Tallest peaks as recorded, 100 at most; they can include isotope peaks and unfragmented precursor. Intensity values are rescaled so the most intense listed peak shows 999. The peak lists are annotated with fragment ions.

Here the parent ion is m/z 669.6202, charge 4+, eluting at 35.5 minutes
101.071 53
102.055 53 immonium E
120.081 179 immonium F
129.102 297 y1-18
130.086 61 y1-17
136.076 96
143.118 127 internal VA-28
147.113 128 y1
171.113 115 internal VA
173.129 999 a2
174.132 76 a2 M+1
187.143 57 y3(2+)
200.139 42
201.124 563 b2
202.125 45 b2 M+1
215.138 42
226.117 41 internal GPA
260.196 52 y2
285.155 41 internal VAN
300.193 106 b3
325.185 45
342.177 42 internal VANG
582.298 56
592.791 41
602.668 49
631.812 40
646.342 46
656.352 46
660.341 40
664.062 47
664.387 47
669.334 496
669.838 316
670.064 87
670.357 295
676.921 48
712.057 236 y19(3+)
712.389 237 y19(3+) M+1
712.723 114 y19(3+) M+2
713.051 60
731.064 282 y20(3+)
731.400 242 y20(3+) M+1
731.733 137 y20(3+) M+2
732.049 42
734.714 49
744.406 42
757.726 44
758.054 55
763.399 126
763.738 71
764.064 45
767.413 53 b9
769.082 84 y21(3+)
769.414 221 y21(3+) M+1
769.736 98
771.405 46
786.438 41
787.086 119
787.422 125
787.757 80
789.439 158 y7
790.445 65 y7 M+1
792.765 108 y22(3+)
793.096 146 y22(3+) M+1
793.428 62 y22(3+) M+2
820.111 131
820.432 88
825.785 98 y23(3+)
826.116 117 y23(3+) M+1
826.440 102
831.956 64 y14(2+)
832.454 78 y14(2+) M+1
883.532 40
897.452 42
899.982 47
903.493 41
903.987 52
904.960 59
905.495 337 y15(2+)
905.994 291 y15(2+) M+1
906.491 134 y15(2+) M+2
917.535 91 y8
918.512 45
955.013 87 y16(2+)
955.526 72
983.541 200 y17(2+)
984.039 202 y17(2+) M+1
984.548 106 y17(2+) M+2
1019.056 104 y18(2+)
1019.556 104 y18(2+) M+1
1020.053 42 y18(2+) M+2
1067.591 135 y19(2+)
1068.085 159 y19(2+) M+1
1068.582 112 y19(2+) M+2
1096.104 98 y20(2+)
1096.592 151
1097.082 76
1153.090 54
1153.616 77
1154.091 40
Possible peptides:
1. TVVANGPAGVFENKNFLKGTEELLK	99%
Molecular formula: C121H195N31O37; Monoisotopic mass: 2674.4330 Da; Matched intensity: 65%; Backbone bonds with an ion: 15 of 24; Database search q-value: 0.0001; Organism: Methanococcus maripaludis; Precursor neutral mass: 2674.452 Da

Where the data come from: Species listed for the study: Nitratidesulfovibrio vulgaris str. Hildenborough and Methanococcus maripaludis S2. Experimental condition: treatment: monoculture; material: whole cells; medium: CCMA medium, anaerobic, 37 °C; time: stationary phase. Digestion protease: trypsin. The mass spectrometer used was Orbitrap Exploris 480, with HCD as the fragmentation method.